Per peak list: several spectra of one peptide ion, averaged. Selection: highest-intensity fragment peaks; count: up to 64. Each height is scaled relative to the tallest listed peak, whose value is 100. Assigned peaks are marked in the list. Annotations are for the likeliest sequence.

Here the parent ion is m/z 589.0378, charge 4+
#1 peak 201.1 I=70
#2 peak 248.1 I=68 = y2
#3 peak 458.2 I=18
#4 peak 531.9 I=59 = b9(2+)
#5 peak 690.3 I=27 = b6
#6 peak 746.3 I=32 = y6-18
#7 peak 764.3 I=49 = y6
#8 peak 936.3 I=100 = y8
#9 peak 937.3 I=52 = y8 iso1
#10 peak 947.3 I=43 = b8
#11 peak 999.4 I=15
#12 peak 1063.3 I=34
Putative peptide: KFVDISKEDLELGDEEEETK
Conf.: probable
Modifications: none | Molecular formula: C101H161N23O41 | Matched intensity: 76% | Order not fixed by the main ion series: K1-S6, K7-E8, L10-L12, G13-D14, T19-K20

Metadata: Sample organism: Zea mays. Note that fragmentation was by HCD. Low-resolution MS/MS; allow 0.5 m/z on fragment masses.